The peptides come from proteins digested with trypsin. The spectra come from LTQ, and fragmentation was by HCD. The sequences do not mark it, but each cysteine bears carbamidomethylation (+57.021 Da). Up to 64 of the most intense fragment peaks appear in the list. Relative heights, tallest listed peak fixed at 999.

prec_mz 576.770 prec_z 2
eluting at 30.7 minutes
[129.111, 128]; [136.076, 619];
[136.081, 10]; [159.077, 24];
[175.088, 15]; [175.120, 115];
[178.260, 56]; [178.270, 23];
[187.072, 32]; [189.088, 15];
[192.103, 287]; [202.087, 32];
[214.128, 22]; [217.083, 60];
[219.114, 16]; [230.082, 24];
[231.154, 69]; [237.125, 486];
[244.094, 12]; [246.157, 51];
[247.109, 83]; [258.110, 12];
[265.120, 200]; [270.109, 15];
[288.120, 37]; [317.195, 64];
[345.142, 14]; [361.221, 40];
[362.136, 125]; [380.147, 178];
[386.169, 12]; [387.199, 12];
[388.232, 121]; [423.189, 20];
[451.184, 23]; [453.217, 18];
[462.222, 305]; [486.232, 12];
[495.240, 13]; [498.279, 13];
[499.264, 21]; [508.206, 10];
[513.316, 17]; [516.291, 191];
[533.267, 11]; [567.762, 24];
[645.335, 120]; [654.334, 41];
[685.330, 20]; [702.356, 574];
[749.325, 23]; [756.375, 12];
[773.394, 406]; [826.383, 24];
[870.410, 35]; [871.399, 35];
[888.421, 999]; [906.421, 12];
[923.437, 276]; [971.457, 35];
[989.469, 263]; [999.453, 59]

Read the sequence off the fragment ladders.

The precursor ion (m/z 576.770, charge 2+) has a neutral mass of 1151.525 Da.

y series read C-terminus first; origin at water plus a proton (19.018):
y1 175.120: +156.102 = R
y2 246.157: +71.037 = A
y3 317.195: +71.038 = A
y4 388.232: +71.037 = A
y5 516.291: +128.059 = Q
y6 645.335: +129.044 = E
y7 702.356: +57.021 = G
y8 773.394: +71.038 = A
y9 888.421: +115.027 = D
y10 989.469: +101.048 = T
From the final y ion to the full peptide (MH+): 163.06 = Y

b ladder, read from the N-terminal end, beginning with a proton (1.007):
b2 265.120: +264.113 = a gap, perhaps T + Y
b3 380.147: +115.027 = D
b4 451.184: +71.037 = A
b5 508.206: +57.022 = G

The assignment is YTDAGEQAAAR, and calculation gives its mass as 1151.521 Da.

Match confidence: high
Annotated peaks:
888.421	y9
136.076	immonium Y
702.356	y7
237.125	a2
773.394	y8
989.469	y10
265.120	b2
516.291	y5
380.147	b3
362.136	b3-H2O
388.232	y4
645.335	y6
175.120	y1
247.109	b2-H2O
317.195	y3
217.083	internal TD
246.157	y2
288.120	internal TDA
971.457	y10-H2O
871.399	y9-NH3
870.410	y9-H2O
187.072	internal DA
159.077	internal DA-CO
567.762	parent-H2O^2
451.184	b4
499.264	y5-NH3
685.330	y7-NH3
423.189	a4
270.109	internal TDA-H2O
189.088	internal TD-CO
345.142	internal TDAG
495.240	y10^2
486.232	y10-H2O^2
386.169	internal AGEQ
258.110	internal EQ
387.199	y8^2
244.094	internal DAG
508.206	b5